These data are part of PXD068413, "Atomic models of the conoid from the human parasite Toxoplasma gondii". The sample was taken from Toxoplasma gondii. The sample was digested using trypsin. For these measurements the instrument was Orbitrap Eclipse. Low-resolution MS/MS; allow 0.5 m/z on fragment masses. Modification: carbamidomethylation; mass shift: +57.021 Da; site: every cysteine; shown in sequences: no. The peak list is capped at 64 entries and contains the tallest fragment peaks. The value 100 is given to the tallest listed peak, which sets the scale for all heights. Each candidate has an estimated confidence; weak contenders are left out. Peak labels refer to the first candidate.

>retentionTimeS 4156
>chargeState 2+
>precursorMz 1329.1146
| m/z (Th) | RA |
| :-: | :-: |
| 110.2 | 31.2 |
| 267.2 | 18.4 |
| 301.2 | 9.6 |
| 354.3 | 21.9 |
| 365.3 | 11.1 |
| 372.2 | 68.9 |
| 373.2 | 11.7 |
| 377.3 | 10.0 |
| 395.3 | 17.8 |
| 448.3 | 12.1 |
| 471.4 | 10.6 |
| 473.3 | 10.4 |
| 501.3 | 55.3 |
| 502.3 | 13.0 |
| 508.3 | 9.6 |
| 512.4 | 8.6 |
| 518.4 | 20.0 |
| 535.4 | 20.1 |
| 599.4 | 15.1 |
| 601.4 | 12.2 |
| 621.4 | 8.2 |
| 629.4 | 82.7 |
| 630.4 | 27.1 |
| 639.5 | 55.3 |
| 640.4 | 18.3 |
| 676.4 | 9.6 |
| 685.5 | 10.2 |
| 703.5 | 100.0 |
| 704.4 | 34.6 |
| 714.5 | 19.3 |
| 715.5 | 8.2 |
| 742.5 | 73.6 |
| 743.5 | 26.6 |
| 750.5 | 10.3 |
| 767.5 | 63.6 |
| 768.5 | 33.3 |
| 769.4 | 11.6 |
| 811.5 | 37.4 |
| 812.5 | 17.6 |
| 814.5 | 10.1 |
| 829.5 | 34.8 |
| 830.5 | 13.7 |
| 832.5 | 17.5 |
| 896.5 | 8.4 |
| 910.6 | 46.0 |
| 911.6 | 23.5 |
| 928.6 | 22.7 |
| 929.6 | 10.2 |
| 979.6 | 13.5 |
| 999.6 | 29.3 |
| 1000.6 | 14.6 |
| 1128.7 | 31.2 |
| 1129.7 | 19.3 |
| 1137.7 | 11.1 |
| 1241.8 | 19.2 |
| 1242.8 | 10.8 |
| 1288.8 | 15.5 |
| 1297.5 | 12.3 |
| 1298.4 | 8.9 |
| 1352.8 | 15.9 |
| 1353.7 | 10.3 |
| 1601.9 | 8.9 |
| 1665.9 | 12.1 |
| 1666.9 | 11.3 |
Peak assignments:
ion	m/z
y(3)	365.3
y(4)	512.4
y(5)	599.4
y(7)	767.5
y(8)	896.5
b(3)	372.2
b(4)	501.3
b(5)	629.4
b(6)	742.5
b(7)	829.5
b(8)	928.6
b(9)	999.6
b(10)	1128.7
b(11)	1241.8
y(7)-NH3	750.5
b(3)-H2O	354.3
b(7)-H2O	811.5
b(8)-H2O	910.6
a(4)	473.3
a(5)	601.4
a(6)	714.5
imm. H	110.2
b(3) iso1	373.2
b(4) iso1	502.3
b(5) iso1	630.4
b(6) iso1	743.5
y(7) iso1	768.5
b(7) iso1	830.5
b(8) iso1	929.6
b(9) iso1	1000.6
b(10) iso1	1129.7
b(11) iso1	1242.8
Candidate: AYHEQLSVAEITNSAFEPASM(+15.99)M(+15.99)AK
Probability correct: 99%
PTMs: oxidation on M21 and oxidation on M22
Calculated monoisotopic mass: 2656.2149 Da
Precursor mass error: -0.1 ppm
Intensity explained: 61%
Backbone bonds with an ion: 14 of 23
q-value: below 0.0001
Species: Toxoplasma gondii